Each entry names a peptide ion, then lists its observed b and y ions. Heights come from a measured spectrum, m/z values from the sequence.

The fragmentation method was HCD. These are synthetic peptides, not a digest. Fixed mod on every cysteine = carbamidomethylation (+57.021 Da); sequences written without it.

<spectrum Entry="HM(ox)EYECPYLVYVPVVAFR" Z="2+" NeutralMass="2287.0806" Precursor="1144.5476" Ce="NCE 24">
<mz>175.1190 285.1016 322.1874 393.2245 414.1442 492.2929 577.2075 688.4141 706.2501 751.3099 787.4825 866.2808 950.5458 963.3335 1049.6143 1076.0181 1126.3969 1162.6982 1239.4810 1325.7616 1338.5493 1422.8143 1501.6127 1582.8451 1600.6810 1711.8876 1874.9509 1895.8706</mz>
<relInt>7 28 4 14 15 3 12 100 26 3 22 41 40 3 30 7 10 12 22 5 22 56 11 24 35 8 7 2</relInt>
<label>"y1" "b2" "y2" "y3" "b3" "y4" "b4" "y6" "b5" "b11++" "y7" "b6" "y8" "b7" "y9" "y17++" "b8" "y10" "b9" "y11" "b10" "y12" "b11" "y13" "b12" "y14" "y15" "b15"</label>
</spectrum>

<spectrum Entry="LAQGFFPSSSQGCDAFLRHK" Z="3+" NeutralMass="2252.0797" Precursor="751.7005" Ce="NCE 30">
<mz>147.1128 185.1284 284.1717 313.1870 370.2085 440.2728 553.3569 616.3036 659.8197 700.4253 703.3357 746.8517 771.4624 795.3781 868.9123 886.4894 942.4465 970.9572 1034.9866 1046.5200 1070.5051 1103.5415 1231.6001 1318.6321 1492.6962 1589.7489</mz>
<relInt>4 9 4 4 1 4 3 1 2 2 6 8 9 100 43 3 13 38 5 2 2 10 2 3 2 6</relInt>
<label>"y1" "b2" "y2" "b3" "b4" "y3" "y4" "y10++" "y11++" "y5" "y12++" "y13++" "y6" "y14++" "y15++" "y7" "y16++" "y17++" "y18++" "y8" "y19++" "y9" "y10" "y11" "y13" "y14"</label>
</spectrum>

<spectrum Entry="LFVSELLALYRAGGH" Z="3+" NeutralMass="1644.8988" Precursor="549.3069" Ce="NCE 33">
<mz>156.0768 213.0982 249.1326 261.1598 270.1197 330.6642 341.1568 360.2282 387.2063 422.7249 447.2602 479.2669 497.2579 535.8089 576.3028 600.3302 643.8462 660.3212 689.3868 693.3804 766.9146 773.4053 802.4709 844.4424 957.5265 1070.6106 1199.6531 1286.6852</mz>
<relInt>20 6 1 100 5 2 10 6 6 17 1 25 16 24 2 14 53 49 2 34 8 48 1 94 43 11 3 5</relInt>
<label>"y1" "y2" "y5++" "b2" "y3" "y6++" "y4" "b3" "y7++" "y8++" "b4" "y9++" "y5" "y10++" "b5" "y11++" "y12++" "y6" "b6" "y13++" "y14++" "y7" "b7" "y8" "y9" "y10" "y11" "y12"</label>
</spectrum>

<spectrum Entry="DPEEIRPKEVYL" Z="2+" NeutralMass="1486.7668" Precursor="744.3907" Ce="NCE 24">
<mz>132.1019 213.0870 295.1652 342.1296 394.2336 471.1722 483.2562 509.3082 523.2762 547.7775 573.8295 584.2562 597.3117 638.3508 678.8433 686.8772 740.3574 748.4240 904.5251 965.5051 1017.6091 1094.5476 1146.6517 1193.6161 1275.6943</mz>
<relInt>1 3 15 5 2 7 1 1 1 4 2 3 20 3 29 100 8 4 3 1 2 3 1 5 1</relInt>
<label>"y1" "b2" "y2" "b3" "y3" "b4" "b8++" "y8++" "y4" "b9++" "y9++" "b5" "b10++" "y10++" "b11++" "y11++" "b6" "y6" "y7" "b8" "y8" "b9" "y9" "b10" "y10"</label>
</spectrum>

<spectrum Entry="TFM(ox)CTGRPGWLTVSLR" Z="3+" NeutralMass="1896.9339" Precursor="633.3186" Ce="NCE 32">
<mz>175.1190 249.1234 474.3035 484.2099 575.3511 621.3593 671.8831 688.4352 751.8984 825.4161 1028.5887</mz>
<relInt>16 19 5 4 15 15 35 5 100 96 9</relInt>
<label>"y1" "b2" "y4" "b8++" "y5" "y11++" "y12++" "y6" "y13++" "y14++" "y9"</label>
</spectrum>

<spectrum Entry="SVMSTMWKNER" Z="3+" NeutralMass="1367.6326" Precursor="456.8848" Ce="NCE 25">
<mz>175.1190 187.1077 304.1616 366.6930 418.2045 432.2133 482.7371 526.2531 546.2994 591.7734 641.3076 732.3787 863.4193 964.4669 1051.4989</mz>
<relInt>2 13 1 1 3 2 8 21 5 100 2 7 4 3 2</relInt>
<label>"y1" "b2" "y2" "y5++" "y3" "y6++" "y7++" "y8++" "y4" "y9++" "y10++" "y5" "y6" "y7" "y8"</label>
</spectrum>

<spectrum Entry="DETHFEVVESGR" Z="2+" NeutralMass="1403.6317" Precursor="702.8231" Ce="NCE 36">
<mz>175.1190 232.1404 245.0768 319.1725 346.1245 448.2150 483.1834 530.2645 547.2834 580.7884 630.2518 646.3519 759.2944 775.3945 858.3629 922.4629 957.4312 1059.5217 1160.5695</mz>
<relInt>9 2 13 18 1 10 17 20 19 5 7 29 9 57 4 100 1 15 4</relInt>
<label>"y1" "y2" "b2" "y3" "b3" "y4" "b4" "y9++" "y5" "y10++" "b5" "y6" "b6" "y7" "b7" "y8" "b8" "y9" "y10"</label>
</spectrum>

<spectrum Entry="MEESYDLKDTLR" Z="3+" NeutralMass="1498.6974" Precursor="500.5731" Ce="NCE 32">
<mz>175.1190 261.0904 288.2030 316.6899 373.2320 389.2507 390.1329 430.7455 477.1650 504.2776 512.2771 555.7931 620.3144 632.3726 684.8357 745.4567 755.2552 860.4836 1023.5469 1110.5790</mz>
<relInt>29 42 7 19 48 45 7 17 15 100 32 76 81 73 67 43 2 43 14 16</relInt>
<label>"y1" "b2" "y2" "y5++" "y6++" "y3" "b3" "y7++" "b4" "y4" "y8++" "y9++" "y10++" "y5" "y11++" "y6" "b6" "y7" "y8" "y9"</label>
</spectrum>